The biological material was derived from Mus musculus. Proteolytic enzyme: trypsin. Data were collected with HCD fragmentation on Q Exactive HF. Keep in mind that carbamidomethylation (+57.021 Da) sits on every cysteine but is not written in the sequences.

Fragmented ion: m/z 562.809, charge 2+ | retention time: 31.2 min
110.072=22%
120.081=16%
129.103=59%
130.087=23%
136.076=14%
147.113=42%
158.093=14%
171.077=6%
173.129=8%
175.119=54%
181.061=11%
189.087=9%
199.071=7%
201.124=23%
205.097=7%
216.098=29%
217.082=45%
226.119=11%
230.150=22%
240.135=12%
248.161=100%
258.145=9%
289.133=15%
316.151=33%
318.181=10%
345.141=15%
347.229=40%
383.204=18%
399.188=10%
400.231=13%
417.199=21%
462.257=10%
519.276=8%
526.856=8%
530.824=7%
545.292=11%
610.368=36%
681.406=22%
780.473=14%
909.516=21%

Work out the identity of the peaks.
mz,ion
175.119,y1 +R
400.231,y3 +PQ
610.368,y5 +PL
681.406,y6 +A
780.473,y7 +V
909.516,y8 +E
216.098,b2 +SQ
345.141,b3 +E
158.093,y1-NH3
383.204,y3-NH3
199.071,b2-NH3

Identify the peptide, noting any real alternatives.
SQEVAPLPQR (confidence 99%)

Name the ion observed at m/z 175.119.
m/z 175.119 is identified as y1, representing the last residue (R), charge 1+.

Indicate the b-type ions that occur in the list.
b2 and b3.